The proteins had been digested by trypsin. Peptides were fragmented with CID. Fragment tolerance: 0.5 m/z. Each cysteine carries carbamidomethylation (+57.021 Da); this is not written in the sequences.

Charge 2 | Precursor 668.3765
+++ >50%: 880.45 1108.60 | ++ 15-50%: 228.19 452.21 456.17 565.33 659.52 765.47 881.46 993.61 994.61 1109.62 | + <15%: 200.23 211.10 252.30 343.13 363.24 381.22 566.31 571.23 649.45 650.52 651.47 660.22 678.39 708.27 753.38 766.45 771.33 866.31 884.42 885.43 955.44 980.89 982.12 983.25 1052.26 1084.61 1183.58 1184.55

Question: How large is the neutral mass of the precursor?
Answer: Taking the proton mass 1.00728 off the m/z and then multiplying by 2 gives 1334.738 Da.

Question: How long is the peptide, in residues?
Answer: Residue count: 12.

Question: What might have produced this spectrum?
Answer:
  NLDLDSIIAEVK[+6.0201] (confidence 99%)

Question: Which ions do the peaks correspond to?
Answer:
| m/z | ion |
|---|---|
| 252.30 | y2+ |
| 381.22 | y3+ |
| 452.21 | y4+ |
| 565.33 | y5+ |
| 678.39 | y6+ |
| 765.47 | y7+ |
| 880.45 | y8+ |
| 993.61 | y9+ |
| 1108.60 | y10+ |
| 228.19 | b2+ |
| 343.13 | b3+ |
| 456.17 | b4+ |
| 571.23 | b5+ |
| 771.33 | b7+ |
| 884.42 | b8+ |
| 955.44 | b9+ |
| 1084.61 | b10+ |
| 1183.58 | b11+ |
| 363.24 | y3-H2O+ |
| 211.10 | b2-NH3+ |
| 753.38 | b7-H2O+ |
| 866.31 | b8-H2O+ |
| 200.23 | a2+ |
| 659.52 | precursor-H2O++ |
| 566.31 | y5+ M+1 |
| 766.45 | y7+ M+1 |
| 881.46 | y8+ M+1 |
| 885.43 | b8+ M+1 |
| 994.61 | y9+ M+1 |
| 1109.62 | y10+ M+1 |
| 1184.55 | b11+ M+1 |

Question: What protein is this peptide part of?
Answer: Keratin, type II cytoskeletal 79 (Krt79, Q8VED5), residues 304 to 315; number of other genes with the same peptide: 4.

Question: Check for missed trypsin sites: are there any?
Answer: It has none.

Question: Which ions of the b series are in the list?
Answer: b2, b3, b4, b5, b7, b8, b9, b10 and b11.

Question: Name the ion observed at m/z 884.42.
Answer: m/z 884.42 = b8+; the first 8 residues (NLDLDSII), charge 1+.